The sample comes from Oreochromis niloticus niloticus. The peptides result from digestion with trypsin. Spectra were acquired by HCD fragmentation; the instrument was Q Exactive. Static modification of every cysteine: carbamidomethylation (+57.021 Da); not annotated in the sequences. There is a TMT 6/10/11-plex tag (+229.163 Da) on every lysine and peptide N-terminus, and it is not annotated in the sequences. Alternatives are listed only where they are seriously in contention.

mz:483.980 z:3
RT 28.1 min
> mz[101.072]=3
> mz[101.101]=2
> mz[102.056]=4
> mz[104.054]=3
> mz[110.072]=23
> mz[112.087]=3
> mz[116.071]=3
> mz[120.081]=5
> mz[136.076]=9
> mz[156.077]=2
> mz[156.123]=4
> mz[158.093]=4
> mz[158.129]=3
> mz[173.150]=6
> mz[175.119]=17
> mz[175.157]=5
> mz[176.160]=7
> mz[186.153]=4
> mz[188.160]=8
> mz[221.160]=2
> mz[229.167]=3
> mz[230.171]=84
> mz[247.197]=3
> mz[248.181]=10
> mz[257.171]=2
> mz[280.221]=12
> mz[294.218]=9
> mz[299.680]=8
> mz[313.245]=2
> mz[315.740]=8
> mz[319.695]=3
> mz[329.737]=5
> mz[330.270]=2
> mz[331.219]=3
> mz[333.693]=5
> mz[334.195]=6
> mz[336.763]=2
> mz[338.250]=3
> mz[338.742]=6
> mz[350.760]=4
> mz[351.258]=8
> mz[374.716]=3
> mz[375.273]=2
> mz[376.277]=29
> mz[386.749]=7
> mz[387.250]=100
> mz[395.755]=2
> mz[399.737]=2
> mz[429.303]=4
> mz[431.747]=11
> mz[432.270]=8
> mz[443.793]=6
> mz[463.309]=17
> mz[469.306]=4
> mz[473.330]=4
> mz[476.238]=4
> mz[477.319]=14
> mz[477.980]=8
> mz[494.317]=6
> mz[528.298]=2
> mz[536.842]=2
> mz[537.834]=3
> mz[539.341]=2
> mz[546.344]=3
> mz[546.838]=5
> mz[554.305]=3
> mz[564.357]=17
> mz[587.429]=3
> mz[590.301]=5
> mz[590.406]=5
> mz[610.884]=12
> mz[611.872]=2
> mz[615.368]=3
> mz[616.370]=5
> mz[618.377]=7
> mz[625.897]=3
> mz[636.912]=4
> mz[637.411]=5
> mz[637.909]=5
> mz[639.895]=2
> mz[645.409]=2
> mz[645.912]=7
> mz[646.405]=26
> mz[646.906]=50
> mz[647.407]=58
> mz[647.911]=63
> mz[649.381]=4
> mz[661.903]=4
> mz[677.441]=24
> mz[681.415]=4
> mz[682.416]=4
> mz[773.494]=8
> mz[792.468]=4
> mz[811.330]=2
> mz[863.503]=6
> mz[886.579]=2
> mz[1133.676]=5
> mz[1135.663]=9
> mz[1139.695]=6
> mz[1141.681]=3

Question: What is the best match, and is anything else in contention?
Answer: KADITSK - very strong, 99%

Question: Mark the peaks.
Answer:
* 376.277 = y(1)
* 463.309 = y(2)
* 564.357 = y(3)
* 677.441 = y(4)
* 792.468 = y(5)
* 863.503 = y(6)
* 587.429 = b(1)
* 294.218 = b(1)²⁺
* 329.737 = b(2)²⁺
* 773.494 = b(3)
* 387.250 = b(3)²⁺
* 886.579 = b(4)
* 443.793 = b(4)²⁺
* 494.317 = b(5)²⁺
* 537.834 = b(6)²⁺
* 546.344 = y(3)-H2O
* 477.980 = prec-H2O³⁺
* 230.171 = cleaved tag

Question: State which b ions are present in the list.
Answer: b1, b2, b3, b4, b5 and b6.

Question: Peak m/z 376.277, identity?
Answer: m/z 376.277 is identified as y(1), representing the last residue (K), charge 1+.

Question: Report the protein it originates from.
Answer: Endophilin-A (SH3GL1, A0A669BBD7), residues 39 to 45.